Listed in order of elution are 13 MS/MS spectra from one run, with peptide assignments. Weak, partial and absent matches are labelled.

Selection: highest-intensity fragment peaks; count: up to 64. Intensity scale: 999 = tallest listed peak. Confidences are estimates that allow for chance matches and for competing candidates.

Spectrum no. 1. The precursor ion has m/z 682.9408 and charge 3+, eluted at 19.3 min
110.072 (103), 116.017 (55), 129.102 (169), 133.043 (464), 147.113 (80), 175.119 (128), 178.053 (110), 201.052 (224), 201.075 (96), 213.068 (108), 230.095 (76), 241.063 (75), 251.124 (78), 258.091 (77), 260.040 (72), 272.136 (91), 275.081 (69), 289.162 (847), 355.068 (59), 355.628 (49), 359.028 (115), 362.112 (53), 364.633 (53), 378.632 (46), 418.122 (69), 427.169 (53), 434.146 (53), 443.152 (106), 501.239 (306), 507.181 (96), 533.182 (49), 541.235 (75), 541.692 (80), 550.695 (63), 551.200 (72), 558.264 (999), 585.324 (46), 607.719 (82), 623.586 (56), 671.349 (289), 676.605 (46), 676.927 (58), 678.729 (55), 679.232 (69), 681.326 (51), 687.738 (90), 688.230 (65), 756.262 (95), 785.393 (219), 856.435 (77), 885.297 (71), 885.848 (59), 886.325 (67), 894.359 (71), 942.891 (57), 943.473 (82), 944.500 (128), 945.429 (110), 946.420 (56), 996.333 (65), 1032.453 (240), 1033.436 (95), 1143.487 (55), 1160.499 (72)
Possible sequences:
* C(cam)PC(cam)NSHEQSC(cam)NLGPDNR selected as M+2 [very strong, 99%]
Formula: C77H121N29O31S3 | Cleavages seen: 13 of 16 | Taxon: Tenebrio molitor
Peak identities: 175.119 y1 +R, 289.162 y2 +N, 501.239 y4 +PD, 251.124 y4²⁺, 558.264 y5 +G, 671.349 y6 +L, 785.393 y7 +N, 945.429 y8 +C(cam), 1032.453 y9 +S, 894.359 y15²⁺, 942.891 y16²⁺ +P, 258.091 b2 +C(cam)P, 418.122 b3 +C(cam), 756.262 b6 +NSH, 378.632 b6²⁺, 885.297 b7 +E, 443.152 b7²⁺, 507.181 b8²⁺ +Q, 550.695 b9²⁺ +S, 687.738 b11²⁺ +C(cam)N, 272.136 y2-NH3, 541.235 y5-NH3, 1143.487 y10-NH3, 885.848 y15-NH3²⁺, 434.146 b7-H2O²⁺, 996.333 b8-NH3, 541.692 b9-H2O²⁺, 678.729 b11-H2O²⁺, 133.043 a1, 230.095 a2, 275.081 int(C(cam)N), 362.112 int(C(cam)NS), 110.072 immonium H, 551.200 b9²⁺ M+1, 679.232 b11-H2O²⁺ M+1

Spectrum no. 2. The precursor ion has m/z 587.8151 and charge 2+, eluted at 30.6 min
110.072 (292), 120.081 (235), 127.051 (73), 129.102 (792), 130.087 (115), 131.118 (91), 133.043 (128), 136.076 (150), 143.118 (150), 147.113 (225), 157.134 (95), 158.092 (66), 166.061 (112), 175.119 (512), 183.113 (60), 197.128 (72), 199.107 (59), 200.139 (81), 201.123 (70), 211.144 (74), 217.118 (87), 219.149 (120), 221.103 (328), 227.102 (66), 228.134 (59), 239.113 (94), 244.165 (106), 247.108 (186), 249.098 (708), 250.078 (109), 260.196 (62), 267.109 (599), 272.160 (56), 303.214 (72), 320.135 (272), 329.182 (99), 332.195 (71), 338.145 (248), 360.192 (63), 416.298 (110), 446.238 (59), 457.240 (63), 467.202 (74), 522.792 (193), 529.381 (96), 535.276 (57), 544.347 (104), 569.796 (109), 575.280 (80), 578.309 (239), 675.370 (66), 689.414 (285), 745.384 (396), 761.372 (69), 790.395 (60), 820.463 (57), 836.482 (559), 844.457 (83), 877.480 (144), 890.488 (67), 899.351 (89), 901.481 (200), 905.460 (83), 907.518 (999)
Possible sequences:
* EHAFC(cam)ILKR selected as M+1 [very strong, 99%]
Formula: C52H84N16O13S | Cleavages seen: 8 of 8
Peak identities: 175.119 y1 +R, 303.214 y2 +K, 416.298 y3 +L, 529.381 y4 +I, 689.414 y5 +C(cam), 836.482 y6 +F, 907.518 y7 +A, 522.792 y8²⁺ +H, 267.109 b2 +EH, 338.145 b3 +A, 158.092 y1-NH3, 890.488 y7-NH3, 249.098 b2-H2O, 320.135 b3-H2O, 467.202 b4-H2O, 239.113 a2, 578.309 parent-H2O²⁺, 110.072 immonium H, 120.081 immonium F, 133.043 immonium C(cam)

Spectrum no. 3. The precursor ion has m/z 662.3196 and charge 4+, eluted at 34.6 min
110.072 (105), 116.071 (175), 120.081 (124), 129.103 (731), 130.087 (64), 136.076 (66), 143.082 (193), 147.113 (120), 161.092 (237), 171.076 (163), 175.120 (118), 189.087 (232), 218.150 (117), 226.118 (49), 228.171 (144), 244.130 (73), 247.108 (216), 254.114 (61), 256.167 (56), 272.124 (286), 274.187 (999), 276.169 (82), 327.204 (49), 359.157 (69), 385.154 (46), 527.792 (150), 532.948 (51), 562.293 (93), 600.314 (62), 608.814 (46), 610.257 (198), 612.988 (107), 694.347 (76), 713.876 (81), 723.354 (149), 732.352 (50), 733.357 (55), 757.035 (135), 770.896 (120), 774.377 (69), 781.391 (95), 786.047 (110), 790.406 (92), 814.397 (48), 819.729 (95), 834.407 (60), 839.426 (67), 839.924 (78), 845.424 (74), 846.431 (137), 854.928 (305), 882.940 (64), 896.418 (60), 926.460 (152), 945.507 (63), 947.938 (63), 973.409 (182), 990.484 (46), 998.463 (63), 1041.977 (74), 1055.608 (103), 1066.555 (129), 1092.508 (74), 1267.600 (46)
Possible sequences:
* STTSTSTQSSHNSGLDVAQRPGGDVR selected as M+1 [very strong, 99%]
Formula: C104H173N37O44 | Cleavages seen: 15 of 25 | Taxon: Tenebrio molitor
Peak identities: 175.120 y1 +R, 274.187 y2 +V, 600.314 y6, 527.792 y10²⁺, 713.876 y14²⁺, 770.896 y15²⁺ +N, 839.426 y16²⁺ +H, 882.940 y17²⁺ +S, 926.460 y18²⁺ +S, 990.484 y19²⁺ +Q, 694.347 y20³⁺ +T, 723.354 y21³⁺ +S, 757.035 y22³⁺ +T, 786.047 y23³⁺ +S, 819.729 y24³⁺ +T, 189.087 b2 +ST, 610.257 b12²⁺, 171.076 b2-H2O, 272.124 b3-H2O, 359.157 b4-H2O, 161.092 a2, 110.072 immonium H, 839.924 y16²⁺ M+1

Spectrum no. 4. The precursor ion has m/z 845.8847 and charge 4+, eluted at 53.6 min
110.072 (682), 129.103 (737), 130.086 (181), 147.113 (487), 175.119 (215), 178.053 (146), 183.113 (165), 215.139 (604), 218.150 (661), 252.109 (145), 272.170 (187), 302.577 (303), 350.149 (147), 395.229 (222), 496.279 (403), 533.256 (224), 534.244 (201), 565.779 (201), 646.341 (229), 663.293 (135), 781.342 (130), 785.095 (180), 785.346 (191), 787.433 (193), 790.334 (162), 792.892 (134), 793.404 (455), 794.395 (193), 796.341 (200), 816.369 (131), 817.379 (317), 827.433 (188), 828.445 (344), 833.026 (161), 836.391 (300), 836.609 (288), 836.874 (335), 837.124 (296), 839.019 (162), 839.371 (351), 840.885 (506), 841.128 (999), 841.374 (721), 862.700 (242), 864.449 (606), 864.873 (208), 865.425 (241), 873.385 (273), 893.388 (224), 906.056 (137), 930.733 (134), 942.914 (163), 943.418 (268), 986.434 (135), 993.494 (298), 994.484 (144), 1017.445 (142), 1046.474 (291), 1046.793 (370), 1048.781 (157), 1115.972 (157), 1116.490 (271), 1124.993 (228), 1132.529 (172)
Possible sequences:
* ELSDKEHFQNEHHNPQYDHEAFLGEEAK selected as M+2 [strong, 90%]
Formula: C147H208N42O51 | Cleavages seen: 11 of 27 | Taxon: Tenebrio molitor
Peak identities: 147.113 y1 +K, 218.150 y2 +A, 533.256 y5 +GEE, 646.341 y6 +L, 793.404 y7 +F, 864.449 y8 +A, 993.494 y9 +E, 565.779 y10²⁺ +H, 817.379 y14²⁺, 942.914 y16²⁺ +HN, 816.369 b13²⁺, 873.385 b14²⁺ +N, 1124.993 b18²⁺, 839.019 b20³⁺ +HE, 862.700 b21³⁺ +A, 129.103 y1-H2O, 130.086 y1-NH3, 864.873 b14-NH3²⁺, 1115.972 b18-H2O²⁺, 1116.490 b18-NH3²⁺, 215.139 a2, 840.885 parent-H2O⁴⁺, 841.128 parent-NH3⁴⁺, 252.109 int(HN), 110.072 immonium H, 841.374 parent-NH3⁴⁺ M+1, 943.418 y16²⁺ M+1

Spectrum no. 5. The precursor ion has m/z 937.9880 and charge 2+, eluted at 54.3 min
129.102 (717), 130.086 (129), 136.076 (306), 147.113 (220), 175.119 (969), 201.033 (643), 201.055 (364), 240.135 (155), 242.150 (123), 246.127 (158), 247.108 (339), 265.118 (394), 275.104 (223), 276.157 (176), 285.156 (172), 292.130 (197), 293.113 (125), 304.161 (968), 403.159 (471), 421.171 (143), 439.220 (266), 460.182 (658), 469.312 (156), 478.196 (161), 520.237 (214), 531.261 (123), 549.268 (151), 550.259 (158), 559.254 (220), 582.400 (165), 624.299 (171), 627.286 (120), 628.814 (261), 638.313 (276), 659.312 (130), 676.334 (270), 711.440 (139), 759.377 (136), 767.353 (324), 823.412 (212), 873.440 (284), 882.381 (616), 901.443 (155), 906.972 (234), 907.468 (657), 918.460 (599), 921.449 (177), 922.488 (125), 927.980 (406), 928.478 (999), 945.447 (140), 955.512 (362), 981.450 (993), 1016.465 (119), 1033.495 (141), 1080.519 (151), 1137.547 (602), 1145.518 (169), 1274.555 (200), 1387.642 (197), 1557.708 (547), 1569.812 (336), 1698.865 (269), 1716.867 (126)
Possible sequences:
* KVQLIEEDLERSEER selected as M+2 [very strong, 99%]
Formula: C78H133N23O30 | Cleavages seen: 11 of 14 | Taxon: Tenebrio molitor
Peak identities: 175.119 y1 +R, 304.161 y2 +E, 520.237 y4 +SE, 676.334 y5 +R, 918.460 y7 +LE, 1033.495 y8 +D, 759.377 y12²⁺, 823.412 y13²⁺ +Q, 469.312 b4, 582.400 b5 +I, 711.440 b6 +E, 955.512 b8 +ED, 1569.812 b13, 1698.865 b14 +E, 659.312 y5-NH3, 901.443 y7-NH3, 1016.465 y8-NH3, 1145.518 y9-NH3, 1274.555 y10-NH3, 1387.642 y11-NH3, 927.980 parent-H2O²⁺, 928.478 parent-NH3²⁺

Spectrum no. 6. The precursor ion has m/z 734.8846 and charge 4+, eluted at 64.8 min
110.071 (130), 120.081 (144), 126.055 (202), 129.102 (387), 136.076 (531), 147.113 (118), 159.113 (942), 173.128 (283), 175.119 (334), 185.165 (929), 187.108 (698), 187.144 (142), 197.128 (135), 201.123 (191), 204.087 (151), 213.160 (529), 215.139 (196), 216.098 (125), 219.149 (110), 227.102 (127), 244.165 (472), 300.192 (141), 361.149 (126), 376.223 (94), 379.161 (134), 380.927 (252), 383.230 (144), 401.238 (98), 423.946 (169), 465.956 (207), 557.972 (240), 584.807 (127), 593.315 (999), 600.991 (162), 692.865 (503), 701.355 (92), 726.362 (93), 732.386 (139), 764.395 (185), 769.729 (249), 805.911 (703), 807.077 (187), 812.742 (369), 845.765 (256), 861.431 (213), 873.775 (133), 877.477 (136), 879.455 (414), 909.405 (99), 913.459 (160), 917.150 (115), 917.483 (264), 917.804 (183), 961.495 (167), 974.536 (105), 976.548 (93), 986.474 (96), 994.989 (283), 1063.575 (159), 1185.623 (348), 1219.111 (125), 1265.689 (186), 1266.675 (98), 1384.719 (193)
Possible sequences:
* SVITVEGNTLHEVQKDPNGGKETVIDR selected as M+1 [strong, 90%]
Formula: C124H207N37O45 | Cleavages seen: 10 of 26 | Taxon: Tenebrio molitor
Peak identities: 175.119 y1 +R, 732.386 y6, 974.536 y9 +GGK, 1185.623 y11 +PN, 593.315 y11²⁺, 961.495 y17²⁺, 769.729 y21³⁺, 812.742 y22³⁺ +E, 845.765 y23³⁺ +V, 879.455 y24³⁺ +T, 917.150 y25³⁺ +I, 187.108 b2 +SV, 300.192 b3 +I, 401.238 b4 +T, 584.807 y11-NH3²⁺, 383.230 b4-H2O, 159.113 a2, 110.071 immonium H, 917.483 y25³⁺ M+1

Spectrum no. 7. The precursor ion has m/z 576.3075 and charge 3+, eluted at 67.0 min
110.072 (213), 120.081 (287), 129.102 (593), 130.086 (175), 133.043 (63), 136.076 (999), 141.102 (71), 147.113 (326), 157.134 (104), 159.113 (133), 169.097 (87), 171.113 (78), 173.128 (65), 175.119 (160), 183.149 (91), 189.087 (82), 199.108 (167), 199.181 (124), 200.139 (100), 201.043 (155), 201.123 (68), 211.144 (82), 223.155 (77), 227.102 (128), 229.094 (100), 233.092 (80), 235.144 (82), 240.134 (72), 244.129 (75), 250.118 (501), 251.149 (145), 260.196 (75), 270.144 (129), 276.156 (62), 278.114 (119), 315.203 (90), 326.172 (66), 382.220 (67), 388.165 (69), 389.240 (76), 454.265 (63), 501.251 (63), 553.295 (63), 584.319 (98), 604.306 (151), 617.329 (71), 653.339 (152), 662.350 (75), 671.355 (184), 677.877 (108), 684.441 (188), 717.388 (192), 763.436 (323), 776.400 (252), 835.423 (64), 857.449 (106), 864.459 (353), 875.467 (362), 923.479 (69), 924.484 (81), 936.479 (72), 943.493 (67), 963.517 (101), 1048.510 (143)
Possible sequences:
* HLLGYSYQPLDKYK selected as M+2 [strong, 90%]
Formula: C82H121N19O22 | Cleavages seen: 6 of 13 | Taxon: Tenebrio molitor
Peak identities: 147.113 y1 +K, 553.295 y4 +DKY, 763.436 y6 +PL, 382.220 y6²⁺, 251.149 b2 +HL, 584.319 b5 +LGY, 671.355 b6 +S, 129.102 y1-H2O, 130.086 y1-NH3, 653.339 b6-H2O, 223.155 a2, 326.172 int(PLD), 454.265 int(PLDK), 617.329 int(PLDKY), 110.072 immonium H, 136.076 immonium Y

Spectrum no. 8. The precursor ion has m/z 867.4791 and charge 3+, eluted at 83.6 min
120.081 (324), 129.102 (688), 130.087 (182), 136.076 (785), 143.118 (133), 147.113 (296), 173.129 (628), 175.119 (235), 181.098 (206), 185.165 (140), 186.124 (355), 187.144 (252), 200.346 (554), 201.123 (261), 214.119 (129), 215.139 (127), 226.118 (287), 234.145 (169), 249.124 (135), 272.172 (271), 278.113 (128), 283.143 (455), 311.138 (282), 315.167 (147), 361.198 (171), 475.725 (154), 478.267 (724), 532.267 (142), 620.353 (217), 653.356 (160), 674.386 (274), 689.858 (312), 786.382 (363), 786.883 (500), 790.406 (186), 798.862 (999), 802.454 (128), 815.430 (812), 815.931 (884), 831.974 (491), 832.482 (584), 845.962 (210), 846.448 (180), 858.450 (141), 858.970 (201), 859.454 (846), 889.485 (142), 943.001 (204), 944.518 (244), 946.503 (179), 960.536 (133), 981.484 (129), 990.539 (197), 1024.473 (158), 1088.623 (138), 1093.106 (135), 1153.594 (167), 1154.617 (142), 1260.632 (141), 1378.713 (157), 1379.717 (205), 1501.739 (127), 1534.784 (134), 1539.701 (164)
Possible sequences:
* SIGGVTAKPVEEVDKQQLVLC(cam)TVK selected as M+2 [strong, 90%]
Formula: C113H196N30O37S | Cleavages seen: 9 of 23 | Taxon: Tenebrio molitor
Peak identities: 147.113 y1 +K, 620.353 y5, 832.482 y7 +LV, 960.536 y8 +Q, 1088.623 y9 +Q, 943.001 y16²⁺, 1093.106 y19²⁺ +TAK, 201.123 b2 +SI, 315.167 b4 +GG, 129.102 y1-H2O, 130.087 y1-NH3, 173.129 a2

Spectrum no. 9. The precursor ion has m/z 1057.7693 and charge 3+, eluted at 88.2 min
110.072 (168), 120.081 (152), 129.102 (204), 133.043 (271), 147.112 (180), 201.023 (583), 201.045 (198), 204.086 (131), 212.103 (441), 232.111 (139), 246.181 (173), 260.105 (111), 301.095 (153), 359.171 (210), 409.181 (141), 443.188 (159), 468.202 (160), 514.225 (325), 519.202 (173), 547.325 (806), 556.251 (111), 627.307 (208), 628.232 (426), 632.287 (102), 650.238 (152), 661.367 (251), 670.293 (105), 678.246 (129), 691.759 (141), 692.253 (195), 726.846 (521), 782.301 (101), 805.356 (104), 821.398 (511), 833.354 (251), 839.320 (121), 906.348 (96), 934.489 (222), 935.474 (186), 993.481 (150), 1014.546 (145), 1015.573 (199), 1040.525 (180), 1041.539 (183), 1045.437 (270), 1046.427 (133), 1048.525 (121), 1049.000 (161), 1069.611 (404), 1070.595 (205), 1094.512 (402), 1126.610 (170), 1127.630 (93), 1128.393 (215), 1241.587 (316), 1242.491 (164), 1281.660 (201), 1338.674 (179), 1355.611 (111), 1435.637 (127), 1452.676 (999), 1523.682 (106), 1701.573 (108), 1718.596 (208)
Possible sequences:
* C(cam)VAHC(cam)PGGC(cam)ENGTC(cam)SAPNFC(cam)IC(cam)NPGFVK selected as M+1 [very strong, 99%]
Formula: C129H196N40O42S6 | Cleavages seen: 17 of 27
Peak identities: 147.112 y1 +K, 246.181 y2 +V, 547.325 y5 +PGF, 661.367 y6 +N, 821.398 y7 +C(cam), 934.489 y8 +I, 1094.512 y9 +C(cam), 1241.587 y10 +F, 1355.611 y11 +N, 1452.676 y12 +P, 726.846 y12²⁺, 260.105 b2 +C(cam)V, 468.202 b4 +AH, 628.232 b5 +C(cam), 782.301 b7 +PG, 839.320 b8 +G, 1128.393 b10 +C(cam)E, 650.238 b12²⁺ +NG, 1718.596 b16, 129.102 y1-H2O, 1435.637 y12-NH3, 691.759 b13-H2O²⁺, 692.253 b13-NH3²⁺, 1701.573 b16-NH3, 133.043 a1, 232.111 a2, 212.103 int(PN), 359.171 int(PNF), 519.202 int(PNFC(cam)), 632.287 int(PNFC(cam)I), 110.072 immonium H, 120.081 immonium F

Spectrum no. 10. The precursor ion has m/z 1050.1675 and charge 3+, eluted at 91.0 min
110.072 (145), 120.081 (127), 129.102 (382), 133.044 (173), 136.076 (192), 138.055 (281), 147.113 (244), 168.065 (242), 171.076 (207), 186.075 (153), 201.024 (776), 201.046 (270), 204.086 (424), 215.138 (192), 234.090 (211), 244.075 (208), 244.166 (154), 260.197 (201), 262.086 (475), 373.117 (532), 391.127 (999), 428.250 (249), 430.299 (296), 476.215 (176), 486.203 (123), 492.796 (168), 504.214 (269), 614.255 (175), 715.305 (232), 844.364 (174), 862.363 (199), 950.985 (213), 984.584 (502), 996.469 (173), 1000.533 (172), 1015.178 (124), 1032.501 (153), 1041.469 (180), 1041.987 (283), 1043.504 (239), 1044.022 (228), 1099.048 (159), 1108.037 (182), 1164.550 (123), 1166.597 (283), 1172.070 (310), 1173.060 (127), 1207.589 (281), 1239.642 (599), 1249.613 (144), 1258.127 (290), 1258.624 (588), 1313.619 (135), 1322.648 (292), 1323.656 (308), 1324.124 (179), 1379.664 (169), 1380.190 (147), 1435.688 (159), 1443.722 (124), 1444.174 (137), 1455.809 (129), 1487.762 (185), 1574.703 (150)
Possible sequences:
* C(cam)TEIETAEQNATTENEENVPSRVDAVLK selected as M+1 [strong, 90%]
Formula: C128H211N37O53S | Cleavages seen: 13 of 27
Peak identities: 147.113 y1 +K, 260.197 y2 +L, 430.299 y4 +AV, 984.584 y9, 492.796 y9²⁺, 1455.809 y13, 950.985 y17²⁺, 1043.504 y19²⁺ +NA, 1172.070 y21²⁺ +EQ, 1207.589 y22²⁺ +A, 1258.127 y23²⁺ +T, 1322.648 y24²⁺ +E, 1443.722 y26²⁺ +EI, 262.086 b2 +C(cam)T, 391.127 b3 +E, 504.214 b4 +I, 129.102 y1-H2O, 1099.048 y20-NH3²⁺, 1249.613 y23-NH3²⁺, 1313.619 y24-H2O²⁺, 244.075 b2-H2O, 373.117 b3-H2O, 486.203 b4-H2O, 133.044 a1, 234.090 a2, 476.215 a4, 1258.624 y23²⁺ M+1

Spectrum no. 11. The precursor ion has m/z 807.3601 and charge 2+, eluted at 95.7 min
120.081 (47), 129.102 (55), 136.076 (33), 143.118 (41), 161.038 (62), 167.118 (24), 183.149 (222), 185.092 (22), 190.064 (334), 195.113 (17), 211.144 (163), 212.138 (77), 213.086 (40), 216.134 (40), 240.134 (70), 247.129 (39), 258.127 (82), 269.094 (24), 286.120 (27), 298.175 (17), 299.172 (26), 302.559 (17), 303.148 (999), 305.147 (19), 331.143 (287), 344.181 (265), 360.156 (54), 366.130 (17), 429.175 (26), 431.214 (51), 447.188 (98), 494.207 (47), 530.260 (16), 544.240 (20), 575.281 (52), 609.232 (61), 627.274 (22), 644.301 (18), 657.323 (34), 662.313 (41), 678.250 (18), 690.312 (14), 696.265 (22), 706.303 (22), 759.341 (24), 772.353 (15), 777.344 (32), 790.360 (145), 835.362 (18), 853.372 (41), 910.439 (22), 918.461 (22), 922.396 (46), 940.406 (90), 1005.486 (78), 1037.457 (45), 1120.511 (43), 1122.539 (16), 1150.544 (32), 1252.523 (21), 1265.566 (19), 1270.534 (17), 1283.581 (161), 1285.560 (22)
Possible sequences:
* (cam)-C(cam)IYDSKPDFSPID [moderate, 70%]
Peak identities: 247.129 y2 +ID, 344.181 y3 +P, 431.214 y4 +S, 790.360 y7 +PDF, 918.461 y8 +K, 1005.486 y9 +S, 1120.511 y10 +D, 1283.581 y11 +Y, 331.143 b2 +(cam)-C(cam)I, 494.207 b3 +Y, 609.232 b4 +D, 696.265 b5 +S, 1270.534 b10, 772.353 y7-H2O, 1265.566 y11-H2O, 690.312 y12-NH3²⁺, 678.250 b5-H2O, 1252.523 b10-H2O, 190.064 a1, 303.148 a2, 183.149 int(PI-CO), 185.092 int(SP), 211.144 int(PI), 213.086 int(PD), 216.134 int(SK), 298.175 int(SPI), 360.156 int(PDF), 366.130 int(YDS), 447.188 int(PDFS), 544.240 int(PDFSP), 657.323 int(PDFSPI), 120.081 immonium F, 136.076 immonium Y

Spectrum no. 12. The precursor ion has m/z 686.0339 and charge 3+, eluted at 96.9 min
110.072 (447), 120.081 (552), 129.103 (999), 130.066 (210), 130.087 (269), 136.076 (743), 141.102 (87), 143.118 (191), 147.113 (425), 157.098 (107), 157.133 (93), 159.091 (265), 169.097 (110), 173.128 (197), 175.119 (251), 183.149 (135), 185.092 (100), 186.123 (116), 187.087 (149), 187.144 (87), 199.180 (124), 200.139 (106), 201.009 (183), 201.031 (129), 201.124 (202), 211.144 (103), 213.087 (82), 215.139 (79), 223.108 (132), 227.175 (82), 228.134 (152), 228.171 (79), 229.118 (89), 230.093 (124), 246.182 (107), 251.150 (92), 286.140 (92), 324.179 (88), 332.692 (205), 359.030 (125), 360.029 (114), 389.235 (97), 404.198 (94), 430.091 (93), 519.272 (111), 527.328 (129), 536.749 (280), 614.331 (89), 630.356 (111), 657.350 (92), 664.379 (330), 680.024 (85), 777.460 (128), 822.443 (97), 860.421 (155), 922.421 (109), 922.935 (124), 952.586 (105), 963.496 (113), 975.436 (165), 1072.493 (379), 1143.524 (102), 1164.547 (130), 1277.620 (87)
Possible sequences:
* KGDLLHLLNSSNKDWWK selected as M+2 [very strong, 99%]
Formula: C94H144N26O26 | Cleavages seen: 7 of 16 | Taxon: Tenebrio molitor
Peak identities: 147.113 y1 +K, 519.272 y3 +WW, 1164.547 y9, 1277.620 y10 +L, 963.496 y16²⁺, 186.123 b2 +KG, 664.379 b6, 332.692 b6²⁺, 777.460 b7 +L, 389.235 b7²⁺, 129.103 y1-H2O, 130.087 y1-NH3, 169.097 b2-NH3, 324.179 b6-NH3²⁺, 286.140 int(GDL), 110.072 immonium H, 159.091 immonium W

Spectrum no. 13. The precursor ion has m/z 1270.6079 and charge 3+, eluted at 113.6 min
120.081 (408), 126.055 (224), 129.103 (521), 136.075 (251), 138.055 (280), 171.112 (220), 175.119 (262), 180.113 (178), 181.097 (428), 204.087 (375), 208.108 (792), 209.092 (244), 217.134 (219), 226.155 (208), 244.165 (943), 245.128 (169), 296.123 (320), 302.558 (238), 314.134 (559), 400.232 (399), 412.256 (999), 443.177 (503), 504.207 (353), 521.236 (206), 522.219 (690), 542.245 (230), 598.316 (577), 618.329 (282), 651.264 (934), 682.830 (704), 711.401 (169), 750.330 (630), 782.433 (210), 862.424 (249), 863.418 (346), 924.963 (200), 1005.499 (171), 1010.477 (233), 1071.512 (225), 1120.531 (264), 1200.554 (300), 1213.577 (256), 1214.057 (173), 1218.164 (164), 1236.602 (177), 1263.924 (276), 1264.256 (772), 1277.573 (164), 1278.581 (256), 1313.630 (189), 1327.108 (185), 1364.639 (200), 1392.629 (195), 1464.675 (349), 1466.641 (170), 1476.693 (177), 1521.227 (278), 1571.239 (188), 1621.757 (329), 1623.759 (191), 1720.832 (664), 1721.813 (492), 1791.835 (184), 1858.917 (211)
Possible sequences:
* QPPTDEVLFQVESSGETDKPFYIEC(cam)EAIGEPAPK selected as M+2 [very strong, 99%]
Formula: C169H255N39O59S | Cleavages seen: 17 of 33 | Taxon: Tenebrio molitor
Peak identities: 244.165 y2 +PK, 412.256 y4 +PA, 598.316 y6 +GE, 711.401 y7 +I, 782.433 y8 +A, 1071.512 y10 +C(cam)E, 1200.554 y11 +E, 1313.630 y12 +I, 1476.693 y13 +Y, 1623.759 y14 +F, 1720.832 y15 +P, 924.963 y16²⁺ +K, 1277.573 y23²⁺, 1327.108 y24²⁺ +V, 1464.675 y26²⁺ +FQ, 1521.227 y27²⁺ +L, 1791.835 y32²⁺, 129.103 y1-H2O, 226.155 y2-H2O, 208.108 b2-H2O, 209.092 b2-NH3, 521.236 b5-H2O, 522.219 b5-NH3, 651.264 b6-NH3, 750.330 b7-NH3, 862.424 b8-H2O, 863.418 b8-NH3, 1010.477 b9-NH3, 1236.602 b11-H2O, 1263.924 parent-H2O³⁺, 1264.256 parent-NH3³⁺, 171.112 int(IG), 217.134 int(PF-CO), 245.128 int(PF), 296.123 int(PTD-H2O), 314.134 int(PTD), 443.177 int(PTDE), 542.245 int(PTDEV), 120.081 immonium F, 136.075 immonium Y

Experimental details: The specimen is from Tenebrio molitor. The study profiles the proteomes of adult yellow mealworm gonads to follow reproductive ageing. Ovaries and testes were taken from one eclosion cohort at 1, 20 and 50 days after eclosion: newly emerged adults, peak oviposition and post-peak. Experimental condition: material: ovary; time: 1 days post-eclosion. Proteolysis was carried out with trypsin. Instrument: Q Exactive HF, HCD.